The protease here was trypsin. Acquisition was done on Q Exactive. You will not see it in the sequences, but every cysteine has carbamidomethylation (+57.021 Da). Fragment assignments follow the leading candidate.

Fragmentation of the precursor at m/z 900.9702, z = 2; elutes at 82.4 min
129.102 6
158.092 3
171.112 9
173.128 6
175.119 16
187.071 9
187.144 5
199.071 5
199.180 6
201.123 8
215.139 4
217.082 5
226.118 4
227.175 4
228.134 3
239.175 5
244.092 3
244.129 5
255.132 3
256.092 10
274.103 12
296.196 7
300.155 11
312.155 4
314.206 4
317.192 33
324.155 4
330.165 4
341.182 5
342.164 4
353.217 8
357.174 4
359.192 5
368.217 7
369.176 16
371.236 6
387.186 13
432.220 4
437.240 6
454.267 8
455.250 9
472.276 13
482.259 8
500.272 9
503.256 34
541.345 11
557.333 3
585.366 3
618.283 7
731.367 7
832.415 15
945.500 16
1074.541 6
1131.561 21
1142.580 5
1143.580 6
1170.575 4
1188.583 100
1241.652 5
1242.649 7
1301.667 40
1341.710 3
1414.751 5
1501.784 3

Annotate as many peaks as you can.
y1 at 175.119, y3 at 317.192, y4 at 432.220, y5 at 503.256, y6 at 618.283, y7 at 731.367, y8 at 832.415, y9 at 945.500, y10 at 1074.541, y11 at 1131.561, y12 at 1188.583, y13 at 1301.667, y14 at 1414.751, y15 at 1501.784, b2 at 171.112, b3 at 300.155, b4 at 387.186, b5 at 500.272, y1-NH3 at 158.092, y12-H2O at 1170.575, b4-H2O at 369.176, b5-H2O at 482.259, a4 at 359.192, a5 at 472.276, internal SL-CO at 173.128, internal GE at 187.071, internal LT-CO at 187.144, internal ES-H2O at 199.071, internal LI-CO at 199.180, internal SL at 201.123, internal LT at 215.139, internal ES at 217.082, internal LI at 227.175, internal IGG at 228.134, internal GGE at 244.092, internal GES-H2O at 256.092, internal GES at 274.103, internal SLI-H2O at 296.196, internal ESL-H2O at 312.155, internal SLI at 314.206, internal ESL at 330.165, internal IGGE at 357.174

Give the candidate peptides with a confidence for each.
LGESLIGGELTLDADAAR (99%)

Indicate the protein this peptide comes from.
5-oxoprolinase (ATP-hydrolyzing) (MSMEI_3879, I7G417), residues 140 to 157.

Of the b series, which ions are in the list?
b2, b3, b4 and b5.

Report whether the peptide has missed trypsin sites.
The peptide contains none.